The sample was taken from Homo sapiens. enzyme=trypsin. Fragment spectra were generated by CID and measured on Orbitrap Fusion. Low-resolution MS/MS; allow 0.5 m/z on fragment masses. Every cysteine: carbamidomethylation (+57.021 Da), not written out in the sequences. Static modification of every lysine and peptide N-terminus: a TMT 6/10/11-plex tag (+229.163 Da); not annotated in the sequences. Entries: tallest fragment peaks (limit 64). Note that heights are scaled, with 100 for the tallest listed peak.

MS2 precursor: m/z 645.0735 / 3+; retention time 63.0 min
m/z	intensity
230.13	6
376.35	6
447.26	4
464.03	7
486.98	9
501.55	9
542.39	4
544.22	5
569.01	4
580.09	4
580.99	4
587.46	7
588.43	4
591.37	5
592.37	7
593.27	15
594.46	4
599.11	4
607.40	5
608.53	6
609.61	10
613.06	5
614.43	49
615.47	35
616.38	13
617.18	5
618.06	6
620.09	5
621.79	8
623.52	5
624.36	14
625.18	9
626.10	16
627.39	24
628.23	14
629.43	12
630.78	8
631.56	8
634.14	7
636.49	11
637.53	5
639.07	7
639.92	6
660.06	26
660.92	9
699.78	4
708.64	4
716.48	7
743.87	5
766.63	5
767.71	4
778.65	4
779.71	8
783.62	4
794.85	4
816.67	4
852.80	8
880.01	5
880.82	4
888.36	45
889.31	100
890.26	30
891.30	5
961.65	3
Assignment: KENMKPAAK
Assignment confidence: very high
PTMs: only the fixed ones
Chemical formula: C75[13C]16H157N17[15N]4O21S
Precursor mass error: -0.8 ppm
Share of listed intensity explained: 11%
Bond coverage: 6 of 8
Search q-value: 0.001
Organism: Homo sapiens
Neutral mass: 1932.199 Da
Assignments: 376.35: y1, 447.26: y2, 486.98: y5++, 587.46: b1, 609.61: y7++, 660.06: b5++, 716.48: b2, 961.65: b4